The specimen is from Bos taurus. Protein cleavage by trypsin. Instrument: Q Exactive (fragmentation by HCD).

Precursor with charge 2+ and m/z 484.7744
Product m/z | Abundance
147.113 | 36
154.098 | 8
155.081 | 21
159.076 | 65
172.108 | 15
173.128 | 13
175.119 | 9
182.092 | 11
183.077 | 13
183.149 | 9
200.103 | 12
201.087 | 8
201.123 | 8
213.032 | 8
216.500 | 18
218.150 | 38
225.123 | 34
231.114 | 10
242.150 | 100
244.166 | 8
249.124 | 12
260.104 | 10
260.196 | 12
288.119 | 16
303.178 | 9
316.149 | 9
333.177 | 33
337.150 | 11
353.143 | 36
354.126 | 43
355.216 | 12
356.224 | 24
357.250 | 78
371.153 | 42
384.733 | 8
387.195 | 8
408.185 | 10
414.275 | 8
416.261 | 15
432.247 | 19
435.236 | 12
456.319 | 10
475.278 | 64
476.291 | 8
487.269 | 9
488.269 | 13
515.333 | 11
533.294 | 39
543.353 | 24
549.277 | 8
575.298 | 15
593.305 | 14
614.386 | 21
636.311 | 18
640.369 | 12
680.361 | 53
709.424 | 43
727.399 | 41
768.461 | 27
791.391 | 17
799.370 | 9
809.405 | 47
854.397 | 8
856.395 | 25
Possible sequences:
1. LQSPEGPLK - secure, 99%
Elemental formula: C43H73N11O14; Calculated mass: 967.5338 Da; Share of listed intensity explained: 26%; Taxon: Bos taurus; Precursor neutral mass: 967.534 Da; Residues whose order the peaks leave open: L1-Q2, P4-E5
Interpreted peaks: y1 147.113 | y2 260.196 | y3 357.250 | y4 414.275 | y6 640.369 | y7 727.399 | b2 242.150 | b2-NH3 225.123 | internal-SPEG 371.153
Probably co-isolated: SAEFTVDAK, charge 2, m/z 484.24; its peaks: b2 159.076 | y2 218.150 | b3 288.119 | y3 333.177 | y4 432.247 | y5 533.294 | y6 680.361 | y7 809.405